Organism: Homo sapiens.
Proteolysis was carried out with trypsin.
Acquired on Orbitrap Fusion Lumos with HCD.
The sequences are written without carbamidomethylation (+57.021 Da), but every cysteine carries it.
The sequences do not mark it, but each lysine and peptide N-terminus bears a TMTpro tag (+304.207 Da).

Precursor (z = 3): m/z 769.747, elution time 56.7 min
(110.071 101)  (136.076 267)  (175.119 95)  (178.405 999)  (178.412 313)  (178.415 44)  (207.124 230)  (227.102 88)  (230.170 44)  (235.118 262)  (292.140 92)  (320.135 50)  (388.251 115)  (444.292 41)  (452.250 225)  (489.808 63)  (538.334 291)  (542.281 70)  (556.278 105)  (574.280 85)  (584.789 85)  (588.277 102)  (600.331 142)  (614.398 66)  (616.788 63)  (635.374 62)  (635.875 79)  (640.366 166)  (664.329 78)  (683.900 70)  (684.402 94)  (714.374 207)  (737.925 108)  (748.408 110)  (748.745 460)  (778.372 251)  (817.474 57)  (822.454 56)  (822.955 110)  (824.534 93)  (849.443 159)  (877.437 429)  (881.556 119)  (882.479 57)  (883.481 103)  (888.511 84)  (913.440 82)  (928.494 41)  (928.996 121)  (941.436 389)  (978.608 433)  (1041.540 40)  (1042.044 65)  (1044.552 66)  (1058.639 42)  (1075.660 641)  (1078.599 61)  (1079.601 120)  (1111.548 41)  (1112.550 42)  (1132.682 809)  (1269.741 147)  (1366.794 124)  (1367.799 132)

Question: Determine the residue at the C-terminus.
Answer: Arginine, i.e. R.

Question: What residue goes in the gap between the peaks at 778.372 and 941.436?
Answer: They sit 163.064 apart, and that matches tyrosine (Y) (residue mass 163.063).

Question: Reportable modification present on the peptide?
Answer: Affirmative: oxidation on M1.

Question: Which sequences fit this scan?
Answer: M(ox)PDGGYPHGPPGPLGLLGVR
Conf.: 0.99

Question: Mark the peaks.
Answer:
175.119,y1 +R
444.292,y4 +LGV
614.398,y6 +GL
824.534,y8 +PL
881.556,y9 +G
978.608,y10 +P
489.808,y10++
1075.660,y11 +P
538.334,y11++
1132.682,y12 +G
1269.741,y13 +H
635.374,y13++
1366.794,y14 +P
683.900,y14++
822.454,y17++ +GGY
928.494,y19++ +PD
452.250,b1 +M(ox)
664.329,b3 +PD
778.372,b5 +GG
941.436,b6 +Y
588.277,b8++ +PH
616.788,b9++ +G
1058.639,y11-NH3
600.331,b3-CH4SO
714.374,b5-CH4SO
877.437,b6-CH4SO
1111.548,b8-CH4SO
913.440,a6
748.408,p-CH4SO+++
207.124,internal-PH-CO
235.118,internal-PH
292.140,internal-PHG
110.071,imm(H)
136.076,imm(Y)
635.875,y13++ 13C
684.402,y14++ 13C
822.955,y17++ 13C
1112.550,b8-CH4SO 13C
1367.799,y14 13C

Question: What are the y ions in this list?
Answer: y1, y4, y6, y8, y9, y10, y11, y12, y13, y14, y17 and y19.

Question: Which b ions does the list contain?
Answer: b1, b3, b5, b6, b8 and b9.

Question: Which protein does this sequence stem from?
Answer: Zinc finger RNA-binding protein (ZFR, Q96KR1), residues 684 to 703.

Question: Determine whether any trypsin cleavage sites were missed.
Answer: Zero missed sites.